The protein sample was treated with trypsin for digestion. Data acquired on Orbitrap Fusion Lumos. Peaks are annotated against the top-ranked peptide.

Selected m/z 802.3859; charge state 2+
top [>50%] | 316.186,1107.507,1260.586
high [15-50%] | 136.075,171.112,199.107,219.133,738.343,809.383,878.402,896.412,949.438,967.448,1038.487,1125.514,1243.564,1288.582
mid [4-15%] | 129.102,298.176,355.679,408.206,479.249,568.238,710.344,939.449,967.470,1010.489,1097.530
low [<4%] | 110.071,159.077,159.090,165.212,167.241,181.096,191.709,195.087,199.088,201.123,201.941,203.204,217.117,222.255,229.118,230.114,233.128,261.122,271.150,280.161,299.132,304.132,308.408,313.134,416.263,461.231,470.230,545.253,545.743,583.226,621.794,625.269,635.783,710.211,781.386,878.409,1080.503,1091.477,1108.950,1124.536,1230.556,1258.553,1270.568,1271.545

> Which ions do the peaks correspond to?
110.071 = imm. H, 136.075 = imm. Y, 159.077 = AS internal, 171.112 = GI internal, 181.096 = PT-H2O internal, 199.107 = PT internal, 201.123 = y2-H2O, 219.133 = y2, 230.114 = ASA internal, 233.128 = YP-CO internal, 261.122 = YP internal, 271.150 = b2, 298.176 = y3-H2O, 316.186 = y3, 408.206 = b3, 479.249 = y4, 568.238 = b4, 635.783 = b12-H2O++, 710.344 = a6, 738.343 = b6, 781.386 = a7, 809.383 = b7, 878.402 = b8-H2O, 896.412 = b8, 939.449 = a9, 949.438 = b9-H2O, 967.448 = b9, 1010.489 = a10, 1038.487 = b10, 1097.530 = a11, 1107.507 = b11-H2O, 1125.514 = b11, 1260.586 = a12, 1270.568 = b12-H2O, 1271.545 = b12-NH3, 1288.582 = b12

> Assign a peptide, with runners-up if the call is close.
RNHC(+57.02)GIASAASYPTV, secure

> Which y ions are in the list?
y2, y3 and y4.

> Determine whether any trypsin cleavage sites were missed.
1 skipped, after R1.

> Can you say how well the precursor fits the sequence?
That is an error of 0.0 ppm, since the calculated m/z is 802.3859.

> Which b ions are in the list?
b2, b3, b4, b6, b7, b8, b9, b10, b11 and b12.